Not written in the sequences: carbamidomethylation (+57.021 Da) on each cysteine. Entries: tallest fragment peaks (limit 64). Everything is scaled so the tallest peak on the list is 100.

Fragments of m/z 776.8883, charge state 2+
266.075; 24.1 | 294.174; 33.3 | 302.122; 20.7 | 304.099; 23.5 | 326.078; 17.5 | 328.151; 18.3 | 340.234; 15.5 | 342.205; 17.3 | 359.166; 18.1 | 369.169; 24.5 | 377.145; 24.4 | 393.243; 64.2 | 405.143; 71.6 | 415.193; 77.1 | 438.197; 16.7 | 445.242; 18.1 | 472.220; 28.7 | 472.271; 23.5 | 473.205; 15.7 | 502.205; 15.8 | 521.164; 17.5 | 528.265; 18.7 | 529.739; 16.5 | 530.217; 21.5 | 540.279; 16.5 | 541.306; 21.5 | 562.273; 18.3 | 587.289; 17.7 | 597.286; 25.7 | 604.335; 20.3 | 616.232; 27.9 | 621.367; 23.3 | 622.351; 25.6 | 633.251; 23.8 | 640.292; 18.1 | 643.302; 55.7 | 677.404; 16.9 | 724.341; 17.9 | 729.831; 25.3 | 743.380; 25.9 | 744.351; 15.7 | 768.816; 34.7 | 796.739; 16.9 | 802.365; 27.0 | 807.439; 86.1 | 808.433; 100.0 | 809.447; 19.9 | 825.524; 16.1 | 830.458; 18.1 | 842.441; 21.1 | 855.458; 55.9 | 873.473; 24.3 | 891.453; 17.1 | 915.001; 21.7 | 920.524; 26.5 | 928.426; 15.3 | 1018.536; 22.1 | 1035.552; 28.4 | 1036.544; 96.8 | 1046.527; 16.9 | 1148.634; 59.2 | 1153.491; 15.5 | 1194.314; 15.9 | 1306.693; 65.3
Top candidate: MDGTLDIWDLVFK
How sure: 0.99
Other candidates: none
Modifications: none
Chemical formula: C72H109N15O21S
Intensity explained: 29%
Source protein: Dynein axonemal intermediate chain 2 (Dnai2, A2AC93)
Protein's organism: Mus musculus
Neutral mass: 1551.762 Da
Order not shown by the fragments: M1-D2, D9-L10, V11-K13
Identified fragments: 807.439 = y(6), 405.143 = b(4), 1306.693 = y(11), 393.243 = y(3), 1148.634 = y(9), 1035.552 = y(8), 920.524 = y(7), 377.145 = a(4), 633.251 = b(6), 304.099 = b(3), 621.367 = y(5), 1018.536 = y(8)-17, 604.335 = y(5)-17

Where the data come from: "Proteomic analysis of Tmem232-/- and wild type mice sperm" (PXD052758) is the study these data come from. Biological source: Mus musculus. Sample details: material: sperm from caudal epididymis; time: 8 weeks old; multiplexed genotypes: Tmem232 knockout and wild type. Peptides were produced with trypsin as the protease. The spectra were recorded on timsTOF Pro. These are deconvoluted peaks, so an ion of higher charge, the precursor included, can appear at its 1+ m/z.